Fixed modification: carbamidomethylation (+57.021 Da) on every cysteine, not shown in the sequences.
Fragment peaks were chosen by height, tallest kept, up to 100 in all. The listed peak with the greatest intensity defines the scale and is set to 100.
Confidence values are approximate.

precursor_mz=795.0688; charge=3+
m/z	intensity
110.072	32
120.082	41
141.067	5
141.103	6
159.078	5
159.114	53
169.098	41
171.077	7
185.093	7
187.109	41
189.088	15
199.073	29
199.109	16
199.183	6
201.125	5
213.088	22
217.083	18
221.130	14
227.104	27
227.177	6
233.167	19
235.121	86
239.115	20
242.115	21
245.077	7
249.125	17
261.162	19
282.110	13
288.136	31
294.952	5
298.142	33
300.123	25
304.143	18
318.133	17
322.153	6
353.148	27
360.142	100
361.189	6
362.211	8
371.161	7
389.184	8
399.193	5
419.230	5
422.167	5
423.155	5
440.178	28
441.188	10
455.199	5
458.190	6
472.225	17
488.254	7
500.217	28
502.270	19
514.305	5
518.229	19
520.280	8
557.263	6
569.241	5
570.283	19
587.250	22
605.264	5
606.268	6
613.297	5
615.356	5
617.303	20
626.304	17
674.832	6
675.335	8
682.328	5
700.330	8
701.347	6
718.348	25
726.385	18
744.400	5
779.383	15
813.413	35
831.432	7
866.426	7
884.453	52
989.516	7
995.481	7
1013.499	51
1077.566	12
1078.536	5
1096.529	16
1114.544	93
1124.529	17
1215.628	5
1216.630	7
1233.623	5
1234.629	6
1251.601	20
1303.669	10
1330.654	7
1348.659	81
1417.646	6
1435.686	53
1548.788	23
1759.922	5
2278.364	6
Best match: VSETGTFLISPHTEASRPLPED
P(correct): 99%
Modifications: none | Formula: C104H163N27O37 | Precursor mass error: +6.0 ppm | Explained intensity: 72% | Bonds covered: 13 of 21 | Source protein: Coiled-coil domain-containing protein 107 (CCDC107, Q8WV48) | Organism: Homo sapiens | Residues whose order the peaks leave open: V1-S2, E3-F7, P18-L19, P20-D22
Matched peaks: imm H 110.072, imm F 120.082, internal-TG-H2O 141.067, internal-TG 159.078, a2 159.114, b2-H2O 169.098, internal-SP 185.093, b2 187.109, internal-SE-CO 189.088, internal-SE-H2O 199.073, internal-PE-CO 199.109, internal-LI-CO 199.183, internal-IS 201.125, internal-SE 217.083, internal-TF-CO 221.130, internal-PE 227.104, internal-LI 227.177, internal-FL-CO 233.167, internal-PH 235.121, internal-HT 239.115, y2-H2O 245.077, internal-TF 249.125, internal-FL 261.162, b3-H2O 298.142, internal-SET-H2O 300.123, internal-SPH-H2O 304.143, internal-SET 318.133, internal-SPH 322.153, y3 360.142, internal-TFL 362.211, b4-H2O 399.193, internal-GTFL 419.230, b6-H2O 557.263, y5 570.283, y11-H2O 2+ 617.303, y11 2+ 626.304, y12 2+ 674.832, y12 2+ isotope 675.335, y13 2+ 718.348, y6 726.385, y7 813.413, y15 2+ 831.432, y8 884.453, y9-H2O 995.481, y9 1013.499, y10-H2O 1096.529, y10 1114.544, y11 1251.601, y12-H2O 1330.654, y12 1348.659, y13 1435.686, y14 1548.788

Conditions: The sample material stems from Homo sapiens. Fragmentation was carried out by HCD.